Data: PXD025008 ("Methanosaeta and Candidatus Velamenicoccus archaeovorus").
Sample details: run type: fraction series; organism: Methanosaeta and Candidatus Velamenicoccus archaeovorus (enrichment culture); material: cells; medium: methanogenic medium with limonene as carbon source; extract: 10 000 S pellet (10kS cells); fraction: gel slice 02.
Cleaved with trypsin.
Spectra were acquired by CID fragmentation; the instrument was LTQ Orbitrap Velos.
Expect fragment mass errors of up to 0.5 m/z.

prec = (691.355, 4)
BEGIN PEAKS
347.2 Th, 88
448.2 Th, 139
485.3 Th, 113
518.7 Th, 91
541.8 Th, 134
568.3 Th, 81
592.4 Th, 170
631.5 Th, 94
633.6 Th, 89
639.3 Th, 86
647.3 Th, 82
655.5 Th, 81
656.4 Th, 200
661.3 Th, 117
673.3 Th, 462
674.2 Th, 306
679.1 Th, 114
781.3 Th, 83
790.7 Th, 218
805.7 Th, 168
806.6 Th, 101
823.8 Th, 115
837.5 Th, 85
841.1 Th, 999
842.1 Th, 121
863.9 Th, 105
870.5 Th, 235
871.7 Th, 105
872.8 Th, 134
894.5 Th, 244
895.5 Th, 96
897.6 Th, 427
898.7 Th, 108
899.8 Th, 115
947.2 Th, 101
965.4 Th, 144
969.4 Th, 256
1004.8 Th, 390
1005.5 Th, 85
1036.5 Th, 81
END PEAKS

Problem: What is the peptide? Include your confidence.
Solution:
  VTLDNIVDVITDETVVAAGEM[+15.9949]ITAEK (confidence 0.99)

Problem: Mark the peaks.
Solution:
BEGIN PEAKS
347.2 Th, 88 y3
448.2 Th, 139 y4
485.3 Th, 113 n/a
518.7 Th, 91 n/a
541.8 Th, 134 n/a
568.3 Th, 81 y11++
592.4 Th, 170 n/a
631.5 Th, 94 n/a
633.6 Th, 89 n/a
639.3 Th, 86 b6-NH3
647.3 Th, 82 n/a
655.5 Th, 81 n/a
656.4 Th, 200 b6
661.3 Th, 117 n/a
673.3 Th, 462 n/a
674.2 Th, 306 n/a
679.1 Th, 114 n/a
781.3 Th, 83 n/a
790.7 Th, 218 y15++
805.7 Th, 168 b15-H2O++
806.6 Th, 101 n/a
823.8 Th, 115 n/a
837.5 Th, 85 y7
841.1 Th, 999 y16++
842.1 Th, 121 n/a
863.9 Th, 105 b16++
870.5 Th, 235 b8
871.7 Th, 105 n/a
872.8 Th, 134 n/a
894.5 Th, 244 y8
895.5 Th, 96 y8 isotope
897.6 Th, 427 y17++
898.7 Th, 108 n/a
899.8 Th, 115 b17++
947.2 Th, 101 y18++
965.4 Th, 144 y9
969.4 Th, 256 b9
1004.8 Th, 390 y19++
1005.5 Th, 85 n/a
1036.5 Th, 81 y10
END PEAKS

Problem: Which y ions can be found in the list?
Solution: y3, y4, y7, y8, y9, y10, y11, y15, y16, y17, y18 and y19.

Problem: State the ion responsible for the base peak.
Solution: m/z 841.1 represents y16++, namely the last 16 residues (TDETVVAAGEMITAEK), charge 2+.